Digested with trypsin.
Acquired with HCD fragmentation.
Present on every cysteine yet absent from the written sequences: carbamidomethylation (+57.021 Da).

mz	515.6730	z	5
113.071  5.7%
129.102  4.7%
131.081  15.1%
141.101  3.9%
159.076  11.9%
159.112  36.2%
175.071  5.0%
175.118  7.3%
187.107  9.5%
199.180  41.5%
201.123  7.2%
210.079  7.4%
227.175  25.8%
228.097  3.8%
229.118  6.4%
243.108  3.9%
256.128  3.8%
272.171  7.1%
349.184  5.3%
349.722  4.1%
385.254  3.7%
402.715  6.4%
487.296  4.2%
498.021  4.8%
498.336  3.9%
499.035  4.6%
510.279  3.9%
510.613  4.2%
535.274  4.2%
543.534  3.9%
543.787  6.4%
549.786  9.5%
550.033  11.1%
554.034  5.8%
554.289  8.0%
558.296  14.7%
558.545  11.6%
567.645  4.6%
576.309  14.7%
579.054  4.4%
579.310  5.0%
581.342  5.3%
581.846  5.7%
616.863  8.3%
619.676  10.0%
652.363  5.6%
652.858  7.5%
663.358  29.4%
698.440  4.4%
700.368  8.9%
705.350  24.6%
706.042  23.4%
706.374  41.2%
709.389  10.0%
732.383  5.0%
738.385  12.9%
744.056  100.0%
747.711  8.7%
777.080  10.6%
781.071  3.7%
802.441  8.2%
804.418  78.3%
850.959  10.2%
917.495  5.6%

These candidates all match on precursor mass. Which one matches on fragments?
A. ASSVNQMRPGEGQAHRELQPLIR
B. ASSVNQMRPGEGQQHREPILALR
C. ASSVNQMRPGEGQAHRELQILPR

ASSVNQMRPGEGQAHRELQILPR, option C. Totals of matched b and y ions: 13 for A, 11 for B and 15 for C.

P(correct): 0.99
Peak assignments:
131.081  a2
159.076  b2
175.118  y1
228.097  b3-H2O
272.171  y2
385.254  y3
498.336  y4
567.645  y15+++
581.342  y9++
581.846  y9++ M+1
616.863  y10++
619.676  y16+++
663.358  y17+++
706.042  y18+++
706.374  y18+++ M+1
744.056  y19+++
777.080  y20+++
802.441  y14++
850.959  y15++